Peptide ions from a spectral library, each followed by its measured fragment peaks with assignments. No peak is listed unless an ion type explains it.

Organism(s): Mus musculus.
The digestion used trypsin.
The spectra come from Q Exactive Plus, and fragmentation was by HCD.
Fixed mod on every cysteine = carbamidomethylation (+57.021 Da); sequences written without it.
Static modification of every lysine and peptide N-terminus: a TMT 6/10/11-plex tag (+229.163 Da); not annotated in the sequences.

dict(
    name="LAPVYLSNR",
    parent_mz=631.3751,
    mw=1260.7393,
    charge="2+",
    moz=[112.087, 136.075, 158.092, 169.133, 175.118, 197.127, 201.123, 202.081, 230.169, 268.164, 272.134, 277.154, 289.161, 315.257, 343.252, 359.165, 360.189, 376.193, 386.295, 414.289, 489.276, 511.341, 582.415, 610.409, 622.365, 622.868, 652.338, 745.473, 751.404, 773.470, 831.434, 848.457, 886.555, 919.491],
    intensity=[6, 32, 14, 8, 44, 12, 2, 5, 100, 4, 12, 4, 3, 30, 46, 9, 12, 4, 9, 43, 4, 5, 6, 29, 4, 4, 4, 8, 4, 25, 5, 31, 4, 21],
    assignment=["imm(R-NH3)", "imm(Y)", "y1-NH3", "int PV-CO", "y1", "int PV", "int LS", "int SN", "intact tag", "int APV", "y2-NH3", "int YL", "y2", "a1", "b1", "y3-NH3", "int PVY", "y3", "a2", "b2", "y4", "b3", "a4", "b4", "prec-H2O++", "prec-H2O++ M+1", "y5", "a5", "y6", "b5", "y7-NH3", "y7", "b6", "y8"]
)
ID confidence: 99%

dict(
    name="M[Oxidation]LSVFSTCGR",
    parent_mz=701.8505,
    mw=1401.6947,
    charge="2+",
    moz=[120.081, 133.043, 158.092, 175.118, 215.113, 230.169, 232.139, 375.143, 377.204, 426.292, 476.192, 513.323, 563.222, 612.388, 669.853, 676.384, 727.316, 759.455, 826.383, 846.486, 913.412, 1026.500],
    intensity=[11, 4, 5, 12, 1, 30, 1, 4, 3, 3, 3, 7, 1, 9, 100, 1, 4, 5, 4, 1, 5, 6],
    assignment=["imm(F)", "imm(C(cam))", "y1-NH3", "y1", "y2-NH3", "intact tag", "y2", "y3-NH3", "b1", "b2-CH4SO", "y4-NH3", "b3-CH4SO", "y5-NH3", "b4-CH4SO", "prec-CH4SO++", "b4", "y6", "b5-CH4SO", "y7", "b6-CH4SO", "y8", "y9"]
)
ID confidence: 99%